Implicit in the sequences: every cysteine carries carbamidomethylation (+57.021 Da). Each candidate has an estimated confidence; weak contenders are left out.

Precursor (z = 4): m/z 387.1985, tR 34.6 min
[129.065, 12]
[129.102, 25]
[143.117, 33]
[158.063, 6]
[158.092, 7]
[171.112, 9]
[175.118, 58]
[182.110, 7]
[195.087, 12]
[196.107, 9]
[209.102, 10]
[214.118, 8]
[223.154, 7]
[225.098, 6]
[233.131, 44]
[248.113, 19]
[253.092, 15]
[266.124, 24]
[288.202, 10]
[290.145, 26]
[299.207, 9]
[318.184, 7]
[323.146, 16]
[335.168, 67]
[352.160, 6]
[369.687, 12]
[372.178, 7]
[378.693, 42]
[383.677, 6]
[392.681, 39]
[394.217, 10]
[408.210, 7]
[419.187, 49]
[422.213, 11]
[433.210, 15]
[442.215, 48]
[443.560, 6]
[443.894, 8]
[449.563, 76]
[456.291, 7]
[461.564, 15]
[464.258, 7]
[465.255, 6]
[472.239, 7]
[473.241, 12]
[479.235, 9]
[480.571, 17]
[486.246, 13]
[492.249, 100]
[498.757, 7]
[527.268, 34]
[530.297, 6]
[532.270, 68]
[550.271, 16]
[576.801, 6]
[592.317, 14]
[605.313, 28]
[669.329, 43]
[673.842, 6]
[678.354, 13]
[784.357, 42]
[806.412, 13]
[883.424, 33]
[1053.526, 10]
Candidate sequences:
1. AGAHGVGIVDHIEDR, probability 0.99
Modified residues: none | Chemical formula: C65H104N22O22 | Monoisotopic mass: 1544.7696 Da | Error: -3.0 ppm | Matched intensity: 72% | Backbone bonds with an ion: 14 of 14 | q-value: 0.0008 | Protein: Argininosuccinate synthase (argG, A0A060HL48) | Position in protein: 251-265 | Precursor neutral mass: 1544.765 Da
Identified fragments: {"b2": 129.065, "internal GI-CO": 143.117, "y1-NH3": 158.092, "internal GI": 171.112, "y1": 175.118, "internal HG": 195.087, "internal AH": 209.102, "internal GVG": 214.118, "internal DH-CO": 225.098, "internal DH": 253.092, "internal GAH": 266.124, "y2": 290.145, "internal GAHG": 323.146, "y5++": 335.168, "internal VDH": 352.160, "y6-H2O++": 383.677, "y6++": 392.681, "y3": 419.187, "y7-H2O++": 433.210, "y7++": 442.215, "y12+++": 449.563, "y13+++": 473.241, "y14+++": 492.249, "y8++": 498.757, "y9++": 527.268, "y4": 532.270, "b7": 550.271, "y10++": 576.801, "y11++": 605.313, "y5": 669.329, "y12++": 673.842, "y6": 784.357, "y7": 883.424, "y9": 1053.526}

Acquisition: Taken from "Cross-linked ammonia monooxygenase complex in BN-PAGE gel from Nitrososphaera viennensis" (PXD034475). The analysed material came from Nitrososphaera viennensis EN76. Sample conditions: strain: EN76; material: membrane protein complex (ammonia monooxygenase band); treatment: DSSO cross-linking; medium: freshwater medium with ammonium chloride and pyruvate, continuous culture; extract: DDM membrane extract, BN-PAGE band 7. Digestion enzyme: trypsin. Mass spectrometer: Q Exactive HF. Fragmentation method: HCD.